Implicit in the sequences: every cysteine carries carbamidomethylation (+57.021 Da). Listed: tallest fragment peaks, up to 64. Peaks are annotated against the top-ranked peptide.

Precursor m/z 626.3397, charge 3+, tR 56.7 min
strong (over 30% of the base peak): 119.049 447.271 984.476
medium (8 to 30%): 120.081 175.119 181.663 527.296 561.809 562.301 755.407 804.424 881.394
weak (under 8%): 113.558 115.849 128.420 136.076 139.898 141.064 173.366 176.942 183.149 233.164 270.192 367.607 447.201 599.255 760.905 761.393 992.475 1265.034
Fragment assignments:
- 175.12: y1
- 527.30: y5
- 447.27: y8²⁺
- 561.81: y11²⁺
- 760.91: y15²⁺
- 804.42: y16²⁺
- 270.19: b2
- 755.41: b7
- 984.48: b10
Ranking:
* LRSPVSDGGDPLRPASPR | 90%
Explained intensity: 56%
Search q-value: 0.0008
Organism: Mycobacterium tuberculosis
Observed mass: 1875.997 Da
Order not fixed by the main ion series: L1-R2, P4-D7, G8-D10, P11-R13, P14-P17

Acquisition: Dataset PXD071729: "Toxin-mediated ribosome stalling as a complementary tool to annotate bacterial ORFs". This sample is of Mycobacterium tuberculosis H37Rv origin. Enzymatic digestion was performed using trypsin. Mass spectrometer used: Orbitrap Eclipse.